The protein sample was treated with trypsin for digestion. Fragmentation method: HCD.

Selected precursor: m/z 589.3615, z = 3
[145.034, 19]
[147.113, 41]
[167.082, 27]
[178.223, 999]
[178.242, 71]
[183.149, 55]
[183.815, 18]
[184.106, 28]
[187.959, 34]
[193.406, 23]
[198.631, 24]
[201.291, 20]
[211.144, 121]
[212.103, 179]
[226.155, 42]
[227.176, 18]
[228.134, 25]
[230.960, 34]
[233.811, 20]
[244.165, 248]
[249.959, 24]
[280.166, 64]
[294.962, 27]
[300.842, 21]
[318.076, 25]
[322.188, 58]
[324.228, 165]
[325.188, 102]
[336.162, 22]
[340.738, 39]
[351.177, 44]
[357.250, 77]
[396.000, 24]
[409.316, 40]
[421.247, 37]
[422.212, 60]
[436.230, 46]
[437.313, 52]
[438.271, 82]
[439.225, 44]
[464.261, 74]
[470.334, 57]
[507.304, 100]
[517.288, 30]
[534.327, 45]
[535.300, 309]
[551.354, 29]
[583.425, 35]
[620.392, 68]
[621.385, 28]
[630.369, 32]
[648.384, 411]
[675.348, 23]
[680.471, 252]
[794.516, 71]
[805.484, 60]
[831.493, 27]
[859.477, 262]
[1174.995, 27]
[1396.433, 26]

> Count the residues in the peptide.
Its length is 17 residues.

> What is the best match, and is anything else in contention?
1. IAHGGVLPNINPILLPK (99%)

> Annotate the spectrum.
147.113: y1
244.165: y2
357.250: y3
470.334: y4
583.425: y5
680.471: y6
340.738: y6++
794.516: y7
322.188: b3
436.230: b5
535.300: b6
648.384: b7
859.477: b9
226.155: y2-H2O
517.288: b6-H2O
630.369: b7-H2O
507.304: a6
620.392: a7
324.228: int PIL
325.188: int LPN
351.177: int HGGV
437.313: int PILL
438.271: int LPNI

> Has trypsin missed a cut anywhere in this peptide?
No missed sites.

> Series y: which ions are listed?
y1, y2, y3, y4, y5, y6 and y7.

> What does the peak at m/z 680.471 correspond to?
The m/z 680.471 peak is y6, meaning the last 6 residues (PILLPK), charge 1+.